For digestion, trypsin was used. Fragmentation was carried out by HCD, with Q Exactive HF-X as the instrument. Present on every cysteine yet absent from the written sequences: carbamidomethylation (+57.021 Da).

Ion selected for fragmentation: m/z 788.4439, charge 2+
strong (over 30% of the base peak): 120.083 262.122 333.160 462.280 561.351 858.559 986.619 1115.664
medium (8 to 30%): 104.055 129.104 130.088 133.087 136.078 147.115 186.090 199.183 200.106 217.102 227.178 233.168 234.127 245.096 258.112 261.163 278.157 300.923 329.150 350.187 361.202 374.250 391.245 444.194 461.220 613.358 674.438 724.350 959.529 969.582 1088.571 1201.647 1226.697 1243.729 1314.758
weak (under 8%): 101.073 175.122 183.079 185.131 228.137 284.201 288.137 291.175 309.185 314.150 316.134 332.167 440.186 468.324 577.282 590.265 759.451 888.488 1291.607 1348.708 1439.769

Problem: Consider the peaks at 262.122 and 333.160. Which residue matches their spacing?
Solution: The interval measures 71.038 and matches alanine (A), residue mass 71.037.

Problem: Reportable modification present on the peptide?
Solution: No, nothing to report.

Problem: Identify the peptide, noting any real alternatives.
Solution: FNAQEQALIVALMK, very high, 99%

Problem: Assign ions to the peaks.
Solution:
y1+: 147.115
y2+: 278.157
y3+: 391.245
y4+: 462.280
y5+: 561.351
y6+: 674.438
y8+: 858.559
y9+: 986.619
y10+: 1115.664
y11+: 1243.729
y12+: 1314.758
b2+: 262.122
b3+: 333.160
b4+: 461.220
b5+: 590.265
y1-H2O+: 129.104
y1-NH3+: 130.088
y11-NH3+: 1226.697
y11-H2O++: 613.358
b2-NH3+: 245.096
b3-NH3+: 316.134
b4-NH3+: 444.194
a2+: 234.127
AL internal: 185.131
NA internal: 186.090
AQ internal: 200.106
QE internal: 258.112
IVA internal: 284.201
NAQ internal: 314.150
AQE internal: 329.150
Imm-Q: 101.073
Imm-M: 104.055
Imm-F: 120.083
Another precursor seems to contribute: ILFLEAEDAVLVSR (2+), giving y1+ 175.122, b2+ 227.178, b3+ 374.250, y7+ 759.451, y8+ 888.488, y9+ 959.529, y10+ 1088.571